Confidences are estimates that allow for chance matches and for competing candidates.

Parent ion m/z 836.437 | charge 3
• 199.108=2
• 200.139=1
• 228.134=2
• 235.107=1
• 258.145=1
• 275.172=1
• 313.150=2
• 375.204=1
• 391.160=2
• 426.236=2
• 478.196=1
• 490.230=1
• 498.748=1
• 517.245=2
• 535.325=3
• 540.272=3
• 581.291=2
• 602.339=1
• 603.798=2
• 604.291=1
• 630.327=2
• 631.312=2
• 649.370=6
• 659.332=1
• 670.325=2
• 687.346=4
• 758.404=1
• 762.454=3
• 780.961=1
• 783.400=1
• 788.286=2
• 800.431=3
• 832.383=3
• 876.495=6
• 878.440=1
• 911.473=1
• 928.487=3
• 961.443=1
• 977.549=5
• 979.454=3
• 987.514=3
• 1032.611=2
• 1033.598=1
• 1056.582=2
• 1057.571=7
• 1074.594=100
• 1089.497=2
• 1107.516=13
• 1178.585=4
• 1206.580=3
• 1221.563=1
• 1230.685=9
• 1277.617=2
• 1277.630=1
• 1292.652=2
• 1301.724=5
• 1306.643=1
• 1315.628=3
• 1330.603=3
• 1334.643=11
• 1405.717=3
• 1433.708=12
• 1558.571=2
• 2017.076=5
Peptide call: LKDC[Carbamidomethyl]LSN[Deamidated]FQVAGVPTNINFLQK
Est. probability: 0.95
Formula: C112H179N29O34S; Monoisotopic mass: 2506.2890 Da; Share of listed intensity explained: 83%; Bonds covered: 15 of 21; Measured neutral mass: 2506.289 Da
Explained peaks: [(275.172, "y2"), (535.325, "y4"), (649.370, "y5"), (762.454, "y6"), (876.495, "y7"), (977.549, "y8"), (1074.594, "y9"), (1230.685, "y11"), (1301.724, "y12"), (517.245, "b4"), (630.327, "b5"), (832.383, "b7"), (979.454, "b8"), (490.230, "b8 2+"), (1107.516, "b9"), (1206.580, "b10"), (603.798, "b10 2+"), (1277.617, "b11"), (1334.643, "b12"), (1433.708, "b13"), (258.145, "y2-NH3"), (1056.582, "y9-H2O"), (1057.571, "y9-NH3"), (987.514, "y18-NH3 2+"), (961.443, "b8-H2O"), (1089.497, "b9-H2O"), (1178.585, "a10"), (1306.643, "a12"), (1405.717, "a13"), (199.108, "int. PT"), (200.139, "int. QV-CO"), (228.134, "int. QV"), (313.150, "int. PTN"), (375.204, "int. FQV"), (391.160, "int. N[Deamidated]FQ"), (426.236, "int. PTNI"), (478.196, "int. SN[Deamidated]FQ"), (687.346, "int. PTNINF")]

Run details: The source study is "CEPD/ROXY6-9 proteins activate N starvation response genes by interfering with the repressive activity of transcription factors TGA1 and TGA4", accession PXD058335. Sample origin: Arabidopsis thaliana. Experimental condition: strain: Col-0; material: root; treatment: biotin 150 µM, 1 h; extract: streptavidin pull-down of biotinylated proteins. Enzymatic digestion was performed using trypsin. Data were collected on Q Exactive HF. Charge deconvolution was applied to those fragments whose charge was readable.